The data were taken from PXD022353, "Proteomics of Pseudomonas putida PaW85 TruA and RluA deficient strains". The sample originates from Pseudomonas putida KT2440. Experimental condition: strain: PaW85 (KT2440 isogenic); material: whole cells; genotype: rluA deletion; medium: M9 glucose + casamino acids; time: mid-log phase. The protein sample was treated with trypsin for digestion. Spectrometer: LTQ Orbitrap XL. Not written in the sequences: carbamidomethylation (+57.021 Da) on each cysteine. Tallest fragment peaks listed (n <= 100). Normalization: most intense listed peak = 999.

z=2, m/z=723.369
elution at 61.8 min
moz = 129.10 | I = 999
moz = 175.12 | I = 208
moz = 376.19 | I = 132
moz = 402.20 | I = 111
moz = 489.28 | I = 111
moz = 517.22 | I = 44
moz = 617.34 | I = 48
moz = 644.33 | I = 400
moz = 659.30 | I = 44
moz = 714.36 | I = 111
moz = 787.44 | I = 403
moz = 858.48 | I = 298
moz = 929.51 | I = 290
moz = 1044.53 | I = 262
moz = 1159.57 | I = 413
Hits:
* SAKDDAAGLQISNR [99%]
Modifications: none
Calculated monoisotopic mass: 1444.7270 Da
Bond coverage: 10 of 13
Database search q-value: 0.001
Protein match: Flagellin (fliC, Q88ES5)
Organism: Pseudomonas putida
Observed mass: 1444.723 Da
Termini: one end was not made by the enzyme
Order not fixed by the main ion series: S1-A2, G8-L9, S12-N13
What each peak is:
1159.57 y11
787.44 y7
644.33 y12++
858.48 y8
929.51 y9
1044.53 y10
175.12 y1
376.19 y3
489.28 y4
714.36 p-H2O++
402.20 b4
617.34 y5
659.30 b7
517.22 b5